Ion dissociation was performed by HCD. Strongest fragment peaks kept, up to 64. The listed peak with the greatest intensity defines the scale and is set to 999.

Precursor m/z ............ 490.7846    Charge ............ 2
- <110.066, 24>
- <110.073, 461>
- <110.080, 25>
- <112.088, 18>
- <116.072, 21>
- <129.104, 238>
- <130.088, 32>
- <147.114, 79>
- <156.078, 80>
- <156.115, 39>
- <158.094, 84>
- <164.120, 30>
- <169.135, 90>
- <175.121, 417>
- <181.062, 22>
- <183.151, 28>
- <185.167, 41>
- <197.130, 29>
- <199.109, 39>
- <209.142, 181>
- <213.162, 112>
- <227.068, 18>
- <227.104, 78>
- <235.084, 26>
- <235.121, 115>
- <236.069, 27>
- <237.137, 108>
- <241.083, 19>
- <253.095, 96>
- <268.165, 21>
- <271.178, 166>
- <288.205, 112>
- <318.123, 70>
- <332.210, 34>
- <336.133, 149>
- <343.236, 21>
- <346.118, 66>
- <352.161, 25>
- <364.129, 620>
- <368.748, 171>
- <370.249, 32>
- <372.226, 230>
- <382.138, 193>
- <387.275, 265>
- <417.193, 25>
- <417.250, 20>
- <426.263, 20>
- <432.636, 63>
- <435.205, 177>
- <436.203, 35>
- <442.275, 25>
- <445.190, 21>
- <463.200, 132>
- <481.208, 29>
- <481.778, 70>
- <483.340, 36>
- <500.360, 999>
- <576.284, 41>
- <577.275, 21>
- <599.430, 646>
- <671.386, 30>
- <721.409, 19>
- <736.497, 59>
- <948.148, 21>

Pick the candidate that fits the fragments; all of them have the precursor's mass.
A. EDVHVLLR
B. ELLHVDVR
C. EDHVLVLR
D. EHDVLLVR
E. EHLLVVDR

C
Ion types: b and y; matched: 7 for A, 2 for B, 9 for C, 7 for D and 2 for E.

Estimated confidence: 0.99
Peak labels:
ion	m/z
H immonium	110.073
R-NH3 immonium	112.088
y1-NH3	158.094
y1	175.121
internal-VL-CO	185.167
internal-HV-CO	209.142
internal-VL	213.162
b2-H2O	227.068
internal-HV	237.137
internal-DH	253.095
y2-NH3	271.178
y2	288.205
b3-H2O	364.129
y6 2+	368.748
y3-NH3	370.249
b3	382.138
y3	387.275
y7 2+	426.263
b4-H2O	463.200
b4	481.208
precursor-H2O 2+	481.778
y4	500.360
b5-H2O	576.284
y5	599.430